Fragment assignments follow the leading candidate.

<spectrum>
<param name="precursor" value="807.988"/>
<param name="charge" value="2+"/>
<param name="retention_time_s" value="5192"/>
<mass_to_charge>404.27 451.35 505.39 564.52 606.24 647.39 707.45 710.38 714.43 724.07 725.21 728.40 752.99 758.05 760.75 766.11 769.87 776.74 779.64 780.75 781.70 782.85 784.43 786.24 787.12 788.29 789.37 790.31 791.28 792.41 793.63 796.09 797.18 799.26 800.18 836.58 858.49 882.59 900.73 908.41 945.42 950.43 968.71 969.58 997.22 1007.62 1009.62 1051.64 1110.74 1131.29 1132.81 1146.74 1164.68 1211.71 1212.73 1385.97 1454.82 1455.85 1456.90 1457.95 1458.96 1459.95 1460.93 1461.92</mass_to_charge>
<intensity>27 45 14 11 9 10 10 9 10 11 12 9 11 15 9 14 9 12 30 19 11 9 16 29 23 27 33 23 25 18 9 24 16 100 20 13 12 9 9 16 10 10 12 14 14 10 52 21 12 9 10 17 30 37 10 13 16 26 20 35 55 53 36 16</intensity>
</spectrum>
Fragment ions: 451.35 (y1 +K(tmtpro)), 564.52 (y2 +I), 779.64 (y4 +NT), 1009.62 (y6 +TE), 1110.74 (y7 +T), 1211.71 (y8 +T), 404.27 (b1 +(tmtpro)-V), 505.39 (b2 +T), 707.45 (b4 +TT), 836.58 (b5 +E), 950.43 (b6 +N), 1051.64 (b7 +T), 1164.68 (b8 +I), 1146.74 (b8-H2O), 799.26 (p-H2O++), 780.75 (y4 isotope), 1212.73 (y8 isotope)
Peptide candidates: {"(tmtpro)-VTTTENTIK(tmtpro)": 0.99}
Modified residues: a TMTpro tag on the N-terminus and a TMTpro tag on K9; Explained intensity: 36%; Bond coverage: 8 of 8; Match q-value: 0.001; Organism: Homo sapiens; Precursor neutral mass: 1613.961 Da; Stretches of unproven order: none

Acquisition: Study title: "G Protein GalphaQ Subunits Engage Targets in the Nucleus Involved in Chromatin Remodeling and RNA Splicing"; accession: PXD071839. The material is from Homo sapiens. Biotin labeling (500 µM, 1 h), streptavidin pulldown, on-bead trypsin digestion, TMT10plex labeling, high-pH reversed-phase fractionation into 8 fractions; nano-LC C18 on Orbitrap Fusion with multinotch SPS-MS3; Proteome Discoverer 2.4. Conditions of this sample: strain: HEK293A; material: cells; extract: streptavidin pulldown of biotinylated proteins; multiplexed conditions: Galphaq(Q209L)-TurboID, Galphaq(wild type)-TurboID, TurboID-CaaX control. Proteins were subjected to digestion with trypsin. These are CID spectra acquired on Orbitrap Fusion. Fragment m/z values are accurate only to about 0.5.